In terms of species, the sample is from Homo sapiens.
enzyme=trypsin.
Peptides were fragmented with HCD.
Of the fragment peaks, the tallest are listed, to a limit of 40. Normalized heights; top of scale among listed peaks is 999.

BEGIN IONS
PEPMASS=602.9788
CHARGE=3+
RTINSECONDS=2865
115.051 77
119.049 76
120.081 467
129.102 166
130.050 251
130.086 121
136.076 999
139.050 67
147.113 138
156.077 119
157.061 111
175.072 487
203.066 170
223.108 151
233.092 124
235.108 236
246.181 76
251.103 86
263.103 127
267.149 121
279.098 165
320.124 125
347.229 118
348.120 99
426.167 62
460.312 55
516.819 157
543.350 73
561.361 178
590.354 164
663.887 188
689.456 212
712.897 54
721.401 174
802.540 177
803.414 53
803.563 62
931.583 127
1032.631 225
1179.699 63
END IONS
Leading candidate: DSYDFFTEIKTITVK, secure
Modified residues: none
Molecular formula: C84H127N17O27
Theoretical neutral mass: 1805.9087 Da
Error: +3.2 ppm
Bond coverage: 13 of 14
Source protein: 2-aminomuconic semialdehyde dehydrogenase (ALDH8A1, Q9H2A2)
Position in protein: 472-486
Protein's organism: Homo sapiens
Observed mass: 1805.915 Da
Fragment ions:
* 147.113 = y1
* 246.181 = y2
* 347.229 = y3
* 460.312 = y4
* 561.361 = y5
* 689.456 = y6
* 802.540 = y7
* 931.583 = y8
* 1032.631 = y9
* 516.819 = y9^2
* 1179.699 = y10
* 590.354 = y10^2
* 663.887 = y11^2
* 721.401 = y12^2
* 203.066 = b2
* 129.102 = y1-H2O
* 130.086 = y1-NH3
* 543.350 = y5-H2O
* 348.120 = b3-H2O
* 175.072 = a2
* 223.108 = int. SY-CO
* 233.092 = int. SY-H2O
* 235.108 = int. DF-CO
* 251.103 = int. SY
* 263.103 = int. DF
* 279.098 = int. YD
* 426.167 = int. YDF
* 120.081 = imm(F)
* 136.076 = imm(Y)